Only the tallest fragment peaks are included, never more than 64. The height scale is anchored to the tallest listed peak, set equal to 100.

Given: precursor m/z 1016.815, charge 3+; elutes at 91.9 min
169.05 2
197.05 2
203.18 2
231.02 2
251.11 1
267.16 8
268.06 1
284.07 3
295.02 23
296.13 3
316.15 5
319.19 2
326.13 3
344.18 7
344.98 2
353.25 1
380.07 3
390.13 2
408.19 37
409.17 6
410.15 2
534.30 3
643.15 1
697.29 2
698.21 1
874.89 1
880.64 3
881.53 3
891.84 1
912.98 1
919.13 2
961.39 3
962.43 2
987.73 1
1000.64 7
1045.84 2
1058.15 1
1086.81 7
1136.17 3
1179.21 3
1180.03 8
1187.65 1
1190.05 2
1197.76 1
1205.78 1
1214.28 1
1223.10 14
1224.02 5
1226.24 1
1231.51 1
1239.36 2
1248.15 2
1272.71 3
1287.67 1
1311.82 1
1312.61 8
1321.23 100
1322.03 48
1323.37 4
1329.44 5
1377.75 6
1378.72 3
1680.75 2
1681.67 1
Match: M[Oxidation]FIPVSSVGDAFGLTRDYDYTYSQATK
Estimated confidence: confident, 99%
Mods: oxidation on M1
Formula: C137H202N32O45S
Monoisotopic mass: 3047.4223 Da
Bonds covered: 11 of 26
Organism: Filifactor alocis
Annotation:
- y(24)^2, 1321.23
- b(3), 408.19
- b(2), 295.02
- y(22)^2, 1223.10
- a(2), 267.16
- y(21)^2, 1180.03
- y(19)^2, 1086.81
- y(17)^2, 1000.64
- y(25)^2, 1377.75
- b(3) M+1, 409.17
- a(3), 380.07
- y(5), 534.30
- y(23)^2, 1272.71
- y(8), 961.39
- y(20)^2, 1136.17
- y(2)-NH3, 231.02
- y(3), 319.19
- y(8) M+1, 962.43

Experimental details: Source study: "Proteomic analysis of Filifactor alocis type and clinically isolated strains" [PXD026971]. The sample is from Filifactor alocis. Plate-grown cells (FAA, anaerobic, 3 days) suspended in PBS, digested with PreOmics iST kit; nano-LC C18 (EASY-Spray) 110 min gradient, Orbitrap Fusion DDA, HCD ion trap MS/MS; pooled reference sample for Progenesis label-free quantification. Sample details: material: cells; medium: fastidious anaerobe agar; time: 3 days; extract: tryptic digest (PreOmics iST). The digestion used trypsin. Acquired on Orbitrap Fusion with HCD. The fragment scans are low resolution (about ±0.5 m/z).